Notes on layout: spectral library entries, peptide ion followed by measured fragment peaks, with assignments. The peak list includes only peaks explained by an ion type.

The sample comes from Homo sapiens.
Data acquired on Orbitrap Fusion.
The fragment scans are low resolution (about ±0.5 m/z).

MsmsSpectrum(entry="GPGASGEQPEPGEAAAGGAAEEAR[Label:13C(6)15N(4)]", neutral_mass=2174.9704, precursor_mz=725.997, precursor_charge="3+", mz=[185.14,256.16,283.19,385.28,492.19,497.26,514.29,538.26,556.23,585.30,586.31,632.93,633.92,656.33,657.23,666.29,684.32,685.25,713.33,714.29,770.37,771.32,841.39,842.37,892.31,910.38,911.38,983.44,984.42,1064.39,1193.47,1194.44,1264.47,1265.47,1266.52,1267.52], intensity=[9,24,6,11,5,5,10,6,6,22,8,5,12,12,5,11,30,13,31,12,100,38,57,29,11,60,38,15,9,6,11,9,7,6,10,7], ann=["y1","y2","b4","y3","y11^2+","y4-NH3","y4","b7-H2O","b7","y5","y5 13C","b14^2+","y14^2+","y6","y6 13C","b8-H2O","b8","b8 13C","y7","y7 13C","y8","y8 13C","y9","y9 13C","b10-H2O","b10","b10 13C","y11","y11 13C","b12","b13","b13 13C","b14","b14 13C","y14","y14 13C"])
Probability correct: 0.99

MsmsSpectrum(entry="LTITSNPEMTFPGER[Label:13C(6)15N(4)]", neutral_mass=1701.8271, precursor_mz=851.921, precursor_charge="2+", mz=[185.11,187.12,197.16,215.08,310.18,314.15,371.16,411.25,429.21,450.17,468.22,469.21,498.20,537.24,597.26,612.37,615.23,616.23,716.32,847.37,848.31,976.37,977.33,1055.39,1073.41,1074.40,1170.39,1187.44,1188.42,1257.50,1274.45,1275.44,1375.51,1376.51,1488.61,1489.56], intensity=[9,13,9,23,11,3,3,3,5,7,26,4,3,5,3,3,14,3,14,17,6,7,3,5,100,47,3,20,10,3,27,12,23,13,4,4], ann=["y1","a2","b2-H2O","b2","b3-H2O","y2","y3","b4-H2O","b4","y4-H2O","y4","y4 13C","b5-H2O","y9^2+","y5-H2O","b6-H2O","y5","y5 13C","y6","y7","y7 13C","y8","y8 13C","y9-H2O","y9","y9 13C","y10-NH3","y10","y10 13C","y11-NH3","y11","y11 13C","y12","y12 13C","y13","y13 13C"])
Probability correct: 0.99